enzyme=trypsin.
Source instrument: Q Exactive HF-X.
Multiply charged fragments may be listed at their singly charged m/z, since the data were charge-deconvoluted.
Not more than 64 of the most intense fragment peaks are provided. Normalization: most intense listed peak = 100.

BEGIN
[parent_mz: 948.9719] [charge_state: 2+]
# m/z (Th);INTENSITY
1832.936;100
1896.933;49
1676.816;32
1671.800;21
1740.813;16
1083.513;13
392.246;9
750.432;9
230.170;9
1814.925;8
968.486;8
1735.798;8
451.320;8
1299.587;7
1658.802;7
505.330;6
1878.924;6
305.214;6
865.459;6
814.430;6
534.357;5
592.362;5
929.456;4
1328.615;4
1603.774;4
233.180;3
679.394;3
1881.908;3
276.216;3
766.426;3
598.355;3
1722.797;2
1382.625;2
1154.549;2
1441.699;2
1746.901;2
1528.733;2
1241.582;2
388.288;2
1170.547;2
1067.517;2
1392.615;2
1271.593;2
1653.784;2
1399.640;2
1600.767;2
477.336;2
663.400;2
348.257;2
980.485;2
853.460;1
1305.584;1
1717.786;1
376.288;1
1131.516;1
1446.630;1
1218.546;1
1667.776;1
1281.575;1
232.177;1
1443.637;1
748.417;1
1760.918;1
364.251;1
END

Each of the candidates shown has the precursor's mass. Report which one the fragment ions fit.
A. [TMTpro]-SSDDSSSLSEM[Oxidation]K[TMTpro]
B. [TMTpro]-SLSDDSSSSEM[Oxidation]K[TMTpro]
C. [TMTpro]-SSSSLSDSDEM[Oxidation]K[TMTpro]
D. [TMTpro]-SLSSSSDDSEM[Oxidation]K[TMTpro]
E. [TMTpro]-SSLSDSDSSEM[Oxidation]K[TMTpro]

Option D. Compare the matched b and y ions: 8 for A, 12 for B, 11 for C, 19 for D and 12 for E.

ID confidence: high
Ion assignments:
451.32 → y1
598.36 → y2
814.43 → y4
929.46 → y5
1131.52 → y7
1218.55 → y8
1305.58 → y9
1392.62 → y10
392.25 → b1
505.33 → b2
592.36 → b3
679.39 → b4
766.43 → b5
853.46 → b6
968.49 → b7
1083.51 → b8
1170.55 → b9
1299.59 → b10
1446.63 → b11
534.36 → y2-CH4SO
663.40 → y3-CH4SO
750.43 → y4-CH4SO
865.46 → y5-CH4SO
980.49 → y6-CH4SO
1067.52 → y7-CH4SO
1154.55 → y8-CH4SO
1241.58 → y9-CH4SO
1328.62 → y10-CH4SO
1441.70 → y11-CH4SO
748.42 → b5-H2O
1281.58 → b10-H2O
1382.63 → b11-CH4SO
364.25 → a1
477.34 → a2
1271.59 → a10
1896.93 → parent
305.21 → intact tag